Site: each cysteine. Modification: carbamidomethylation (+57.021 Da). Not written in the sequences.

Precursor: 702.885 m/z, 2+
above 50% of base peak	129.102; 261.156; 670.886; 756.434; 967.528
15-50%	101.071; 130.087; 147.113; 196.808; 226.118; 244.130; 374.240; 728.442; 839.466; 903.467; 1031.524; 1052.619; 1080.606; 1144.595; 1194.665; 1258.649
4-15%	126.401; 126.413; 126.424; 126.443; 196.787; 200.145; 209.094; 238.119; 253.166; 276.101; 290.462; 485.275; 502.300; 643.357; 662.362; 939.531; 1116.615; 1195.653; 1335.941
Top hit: IRANSTIM[+15.9949]QLNK
Estimated confidence: 0.99
PTMs: oxidation on M8
Intensity explained: 78%
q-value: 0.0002
From protein: Pyruvate carboxylase (SMACR_05967, A0A8S8ZUM7)
Taxon: Sordaria macrospora
Order not fixed by the main ion series: I1-T6
What each peak is:
mz,ion
147.113,y1
261.156,y2
374.240,y3
502.300,y4
643.357,b6
756.434,b7
903.467,b8
1031.524,b9
1144.595,b10
1258.649,b11
129.102,y1-H2O
130.087,y1-NH3
244.130,y2-NH3
485.275,y4-NH3
253.166,b2-NH3
839.466,b8-CH4SO
967.528,b9-CH4SO
1194.665,b11-CH4SO
728.442,a7
1116.615,a10
670.886,prec-CH4SO++
276.101,int. M[+15.9949]Q
101.071,imm(Q)

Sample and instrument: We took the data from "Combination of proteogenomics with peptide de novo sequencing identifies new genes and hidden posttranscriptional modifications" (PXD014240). The sample material stems from Sordaria macrospora. Sample details: strain: R19027 (wild type); genotype: wild type; genome: PRJNA391581; material: mycelium; time: 7 days; medium: BMM liquid medium; method: trypsin digestion, pH 8. The protein sample was treated with trypsin for digestion.